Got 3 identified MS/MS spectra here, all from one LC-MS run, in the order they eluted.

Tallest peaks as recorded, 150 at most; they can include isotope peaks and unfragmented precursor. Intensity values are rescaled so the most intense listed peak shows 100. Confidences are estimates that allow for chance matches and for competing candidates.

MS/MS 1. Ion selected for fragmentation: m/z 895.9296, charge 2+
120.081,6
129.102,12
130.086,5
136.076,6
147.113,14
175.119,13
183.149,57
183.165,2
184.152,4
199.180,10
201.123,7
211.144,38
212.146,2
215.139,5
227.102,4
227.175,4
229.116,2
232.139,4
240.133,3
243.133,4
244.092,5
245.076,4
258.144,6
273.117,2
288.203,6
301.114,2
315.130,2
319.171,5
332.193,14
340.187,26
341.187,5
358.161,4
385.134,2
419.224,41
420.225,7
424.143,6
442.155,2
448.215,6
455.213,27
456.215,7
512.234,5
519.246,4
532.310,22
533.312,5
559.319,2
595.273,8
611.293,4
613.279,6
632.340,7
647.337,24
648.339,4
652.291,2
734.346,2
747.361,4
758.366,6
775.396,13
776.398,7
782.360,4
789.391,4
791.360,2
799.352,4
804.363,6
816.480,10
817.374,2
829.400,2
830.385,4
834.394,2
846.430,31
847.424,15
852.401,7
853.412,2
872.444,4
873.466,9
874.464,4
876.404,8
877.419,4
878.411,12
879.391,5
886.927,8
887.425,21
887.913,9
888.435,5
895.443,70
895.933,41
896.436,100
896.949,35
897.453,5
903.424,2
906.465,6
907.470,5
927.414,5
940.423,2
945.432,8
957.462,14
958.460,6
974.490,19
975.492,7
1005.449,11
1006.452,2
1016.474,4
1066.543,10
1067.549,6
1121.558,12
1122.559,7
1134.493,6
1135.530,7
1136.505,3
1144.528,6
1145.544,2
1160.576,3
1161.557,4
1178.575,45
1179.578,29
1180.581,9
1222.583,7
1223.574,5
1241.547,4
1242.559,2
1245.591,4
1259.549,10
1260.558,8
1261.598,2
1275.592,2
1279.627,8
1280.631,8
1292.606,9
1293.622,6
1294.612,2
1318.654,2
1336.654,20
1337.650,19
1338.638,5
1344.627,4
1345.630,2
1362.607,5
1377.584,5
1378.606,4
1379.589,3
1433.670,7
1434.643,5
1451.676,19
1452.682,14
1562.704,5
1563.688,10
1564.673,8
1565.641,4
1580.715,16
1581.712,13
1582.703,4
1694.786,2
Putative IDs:
1. PLEN[+0.9840]GTGFQAQDISGQK, 99%
Backbone bonds with an ion: 14 of 16
Explained peaks: [(120.081, "F immonium"), (129.102, "y1-18"), (130.086, "y1-17"), (147.113, "y1"), (183.149, "a2"), (184.152, "a2 iso1"), (201.123, "internal-IS"), (211.144, "b2"), (212.146, "b2 iso1"), (215.139, "internal-LE-28"), (229.116, "internal-DI"), (243.133, "internal-LE"), (244.092, "internal-QD"), (245.076, "internal-EN[+0.9840]"), (258.144, "y2-17"), (273.117, "internal-SGQ"), (315.130, "internal-AQD"), (332.193, "y3"), (340.187, "b3"), (341.187, "b3 iso1"), (358.161, "internal-LEN[+0.9840]"), (419.224, "y4"), (420.225, "y4 iso1"), (455.213, "b4"), (456.215, "b4 iso1"), (512.234, "b5"), (532.310, "y5"), (533.312, "y5 iso1"), (595.273, "b6-18"), (613.279, "b6"), (647.337, "y6"), (648.339, "y6 iso1"), (652.291, "b7-18"), (758.366, "y7-17"), (775.396, "y7"), (776.398, "y7 iso1"), (817.374, "b8"), (829.400, "y8-17"), (846.430, "y8"), (886.927, "precursor-18^2"), (887.425, "precursor-17^2"), (895.933, "precursor^2"), (927.414, "b9-18"), (945.432, "b9"), (957.462, "y9-17"), (958.460, "y9-17 iso1"), (974.490, "y9"), (975.492, "y9 iso1"), (1016.474, "b10"), (1121.558, "y10"), (1122.559, "y10 iso1"), (1144.528, "b11"), (1160.576, "y11-18"), (1161.557, "y11-17"), (1178.575, "y11"), (1179.578, "y11 iso1"), (1180.581, "y11 iso2"), (1241.547, "b12-18"), (1242.559, "b12-18 iso1"), (1259.549, "b12"), (1260.558, "b12 iso1"), (1279.627, "y12"), (1280.631, "y12 iso1"), (1336.654, "y13"), (1337.650, "y13 iso1"), (1433.670, "y14-18"), (1434.643, "y14-17"), (1451.676, "y14"), (1452.682, "y14 iso1"), (1562.704, "y15-18"), (1563.688, "y15-17"), (1580.715, "y15"), (1581.712, "y15 iso1"), (1582.703, "y15 iso2")]
Probable co-eluting peptide: ILGENEEEEDLAESGR/2 at m/z 895.40, with y1 175.119, b2 227.175, y2 232.139, y3 319.171, y4 448.215, y6 632.340, y7 747.361, y8 876.404, y9 1005.449, y10 1134.493, y12 1377.584

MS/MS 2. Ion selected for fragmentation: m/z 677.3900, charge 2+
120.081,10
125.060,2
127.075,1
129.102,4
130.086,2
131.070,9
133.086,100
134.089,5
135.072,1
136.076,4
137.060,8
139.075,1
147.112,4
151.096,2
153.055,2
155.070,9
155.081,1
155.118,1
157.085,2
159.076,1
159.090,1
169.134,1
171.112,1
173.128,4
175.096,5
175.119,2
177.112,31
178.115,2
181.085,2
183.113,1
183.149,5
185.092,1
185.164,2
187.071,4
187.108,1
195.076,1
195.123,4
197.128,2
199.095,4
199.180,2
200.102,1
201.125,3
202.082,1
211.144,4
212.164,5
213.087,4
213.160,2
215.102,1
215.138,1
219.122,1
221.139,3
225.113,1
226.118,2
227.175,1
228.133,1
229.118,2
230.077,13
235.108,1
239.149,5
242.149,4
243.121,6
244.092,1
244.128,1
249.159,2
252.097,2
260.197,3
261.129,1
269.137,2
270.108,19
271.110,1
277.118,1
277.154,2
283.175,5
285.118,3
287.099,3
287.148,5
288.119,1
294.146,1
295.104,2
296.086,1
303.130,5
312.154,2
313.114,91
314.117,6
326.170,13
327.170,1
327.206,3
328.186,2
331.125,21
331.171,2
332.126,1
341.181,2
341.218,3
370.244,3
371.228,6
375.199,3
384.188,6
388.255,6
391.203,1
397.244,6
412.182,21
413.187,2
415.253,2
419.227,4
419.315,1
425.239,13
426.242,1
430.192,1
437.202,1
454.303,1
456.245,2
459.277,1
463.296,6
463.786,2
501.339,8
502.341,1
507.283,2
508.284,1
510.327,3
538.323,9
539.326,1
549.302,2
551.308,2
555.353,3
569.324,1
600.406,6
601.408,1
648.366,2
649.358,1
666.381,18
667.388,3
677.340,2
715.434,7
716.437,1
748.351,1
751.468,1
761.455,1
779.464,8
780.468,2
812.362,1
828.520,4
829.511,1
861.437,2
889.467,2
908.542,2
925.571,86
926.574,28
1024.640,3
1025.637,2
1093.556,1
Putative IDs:
1. [+42.0106]-GETVPLDVLQIK, 90%
Backbone bonds with an ion: 9 of 11
Explained peaks: [(129.102, "y1-18"), (130.086, "y1-17"), (147.112, "y1"), (260.197, "y2"), (370.244, "y3-18"), (371.228, "y3-17"), (388.255, "y3"), (501.339, "y4"), (502.341, "y4 iso1"), (600.406, "y5"), (601.408, "y5 iso1"), (715.434, "y6"), (716.437, "y6 iso1"), (828.520, "y7"), (908.542, "y8-17"), (925.571, "y8"), (926.574, "y8 iso1"), (1024.640, "y9"), (1025.637, "y9 iso1")]

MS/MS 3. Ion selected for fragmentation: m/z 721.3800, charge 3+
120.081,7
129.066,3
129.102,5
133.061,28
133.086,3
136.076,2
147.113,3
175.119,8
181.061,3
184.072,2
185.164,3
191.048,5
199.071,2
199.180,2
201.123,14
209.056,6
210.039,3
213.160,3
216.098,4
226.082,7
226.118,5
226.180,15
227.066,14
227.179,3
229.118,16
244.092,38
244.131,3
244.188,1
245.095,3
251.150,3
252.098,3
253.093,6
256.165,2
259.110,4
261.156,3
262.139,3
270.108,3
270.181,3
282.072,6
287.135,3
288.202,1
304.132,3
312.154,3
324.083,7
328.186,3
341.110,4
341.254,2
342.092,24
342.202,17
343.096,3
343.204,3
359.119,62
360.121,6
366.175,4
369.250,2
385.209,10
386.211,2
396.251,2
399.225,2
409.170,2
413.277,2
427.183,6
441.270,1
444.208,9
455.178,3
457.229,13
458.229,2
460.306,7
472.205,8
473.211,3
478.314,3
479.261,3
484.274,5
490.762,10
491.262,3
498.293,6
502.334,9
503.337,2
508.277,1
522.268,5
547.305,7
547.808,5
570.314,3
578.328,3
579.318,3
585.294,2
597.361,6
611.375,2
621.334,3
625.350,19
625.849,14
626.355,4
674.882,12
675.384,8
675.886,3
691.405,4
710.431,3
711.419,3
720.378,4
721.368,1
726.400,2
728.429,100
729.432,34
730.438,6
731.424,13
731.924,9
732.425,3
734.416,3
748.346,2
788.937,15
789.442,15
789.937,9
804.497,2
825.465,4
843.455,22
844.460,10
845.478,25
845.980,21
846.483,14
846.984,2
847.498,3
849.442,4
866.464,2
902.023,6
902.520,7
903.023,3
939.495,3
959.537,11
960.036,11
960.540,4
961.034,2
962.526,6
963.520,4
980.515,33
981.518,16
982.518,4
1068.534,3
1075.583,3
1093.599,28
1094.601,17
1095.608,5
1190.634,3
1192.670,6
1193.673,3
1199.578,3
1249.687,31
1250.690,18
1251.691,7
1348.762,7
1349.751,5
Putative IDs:
1. DQDILDLVGVLHDPETLLR with an M+1 precursor, 90%
Backbone bonds with an ion: 15 of 18
Explained peaks: [(175.119, "y1"), (185.164, "internal-LV-28"), (201.123, "internal-DI-28"), (213.160, "internal-LV"), (216.098, "a2"), (226.082, "b2-18"), (227.066, "b2-17"), (229.118, "internal-DI"), (244.092, "b2"), (245.095, "b2 iso1"), (251.150, "internal-LH"), (253.093, "internal-HD"), (256.165, "internal-VGV"), (270.181, "internal-LVG"), (288.202, "y2"), (328.186, "internal-DLV"), (341.110, "b3-18"), (342.092, "b3-17"), (342.202, "internal-DIL"), (343.096, "b3-17 iso1"), (343.204, "internal-DIL iso1"), (359.119, "b3"), (360.121, "b3 iso1"), (366.175, "internal-LHD"), (369.250, "internal-LVGV"), (385.209, "internal-DLVG"), (386.211, "internal-DLVG iso1"), (441.270, "internal-LDLV"), (444.208, "a4"), (455.178, "b4-17"), (457.229, "internal-DILD"), (458.229, "internal-DILD iso1"), (472.205, "b4"), (473.211, "b4 iso1"), (490.762, "y8^2"), (491.262, "y8^2 iso1"), (502.334, "y4"), (503.337, "y4 iso1"), (547.305, "y9^2"), (547.808, "y9^2 iso1"), (625.350, "y11^2"), (625.849, "y11^2 iso1"), (626.355, "y11^2 iso2"), (674.882, "y12^2"), (675.384, "y12^2 iso1"), (675.886, "y12^2 iso2"), (728.429, "y6"), (729.432, "y6 iso1"), (730.438, "y6 iso2"), (731.424, "y13^2"), (731.924, "y13^2 iso1"), (732.425, "y13^2 iso2"), (788.937, "y14^2"), (789.442, "y14^2 iso1"), (789.937, "y14^2 iso2"), (843.455, "y7"), (844.460, "y7 iso1"), (845.478, "y15^2"), (845.980, "y15^2 iso1"), (846.483, "y15^2 iso2"), (846.984, "y15^2 iso3"), (902.023, "y16^2"), (902.520, "y16^2 iso1"), (903.023, "y16^2 iso2"), (959.537, "y17^2"), (960.036, "y17^2 iso1"), (960.540, "y17^2 iso2"), (961.034, "y17^2 iso3"), (980.515, "y8"), (981.518, "y8 iso1"), (982.518, "y8 iso2"), (1075.583, "y9-18"), (1093.599, "y9"), (1094.601, "y9 iso1"), (1095.608, "y9 iso2"), (1192.670, "y10"), (1193.673, "y10 iso1"), (1249.687, "y11"), (1250.690, "y11 iso1"), (1251.691, "y11 iso2"), (1348.762, "y12")]

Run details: Sample origin: Homo sapiens. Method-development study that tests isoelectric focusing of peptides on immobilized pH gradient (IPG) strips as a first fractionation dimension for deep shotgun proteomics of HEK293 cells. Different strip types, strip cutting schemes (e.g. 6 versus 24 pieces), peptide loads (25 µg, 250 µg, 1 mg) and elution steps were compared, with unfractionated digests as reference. Sample details: run type: fraction series; strain: HEK293; material: cells; dose: 250 µg peptide; fraction: 01. The protein sample was treated with trypsin for digestion. The fragments were produced by HCD.